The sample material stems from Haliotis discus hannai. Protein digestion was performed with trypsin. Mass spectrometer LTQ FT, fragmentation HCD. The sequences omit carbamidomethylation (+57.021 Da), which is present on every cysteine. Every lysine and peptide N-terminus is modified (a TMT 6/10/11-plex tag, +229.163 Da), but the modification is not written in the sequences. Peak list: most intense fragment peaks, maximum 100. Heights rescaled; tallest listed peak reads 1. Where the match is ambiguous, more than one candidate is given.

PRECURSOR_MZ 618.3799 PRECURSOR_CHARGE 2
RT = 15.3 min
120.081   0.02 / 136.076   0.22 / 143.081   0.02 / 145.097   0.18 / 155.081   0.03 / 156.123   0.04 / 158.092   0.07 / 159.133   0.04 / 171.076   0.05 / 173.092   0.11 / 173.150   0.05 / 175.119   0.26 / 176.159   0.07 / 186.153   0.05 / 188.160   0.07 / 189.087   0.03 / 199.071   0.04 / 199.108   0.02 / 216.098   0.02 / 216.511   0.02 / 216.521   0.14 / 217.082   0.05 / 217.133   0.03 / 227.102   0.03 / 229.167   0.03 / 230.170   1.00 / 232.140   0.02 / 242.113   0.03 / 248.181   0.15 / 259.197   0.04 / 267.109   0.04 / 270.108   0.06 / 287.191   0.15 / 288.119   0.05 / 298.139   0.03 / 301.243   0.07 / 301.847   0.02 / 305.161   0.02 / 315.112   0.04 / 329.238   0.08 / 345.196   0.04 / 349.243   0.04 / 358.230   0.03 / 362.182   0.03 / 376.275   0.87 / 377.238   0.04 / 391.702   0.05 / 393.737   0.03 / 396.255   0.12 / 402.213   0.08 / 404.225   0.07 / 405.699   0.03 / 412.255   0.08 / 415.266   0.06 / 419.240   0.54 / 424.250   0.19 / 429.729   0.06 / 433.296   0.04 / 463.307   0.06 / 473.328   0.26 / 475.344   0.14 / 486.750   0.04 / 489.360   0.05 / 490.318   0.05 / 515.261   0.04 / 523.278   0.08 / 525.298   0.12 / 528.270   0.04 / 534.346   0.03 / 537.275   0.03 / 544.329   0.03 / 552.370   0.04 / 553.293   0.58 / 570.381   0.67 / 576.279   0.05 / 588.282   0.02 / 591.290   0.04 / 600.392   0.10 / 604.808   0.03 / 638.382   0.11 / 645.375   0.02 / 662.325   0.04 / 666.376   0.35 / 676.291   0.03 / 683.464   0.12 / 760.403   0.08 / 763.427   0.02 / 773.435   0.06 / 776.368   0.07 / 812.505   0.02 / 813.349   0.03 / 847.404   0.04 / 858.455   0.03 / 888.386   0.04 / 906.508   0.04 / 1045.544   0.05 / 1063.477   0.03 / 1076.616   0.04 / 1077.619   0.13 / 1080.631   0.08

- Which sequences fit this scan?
  - GHELPPK (strong)

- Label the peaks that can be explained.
  376.275	y1
473.328	y2
570.381	y3
683.464	y4
812.505	y5
287.191	b1
424.250	b2
553.293	b3
666.376	b4
763.427	b5
552.370	y3-H2O
259.197	a1
396.255	a2
525.298	a3
638.382	a4
230.170	tag ion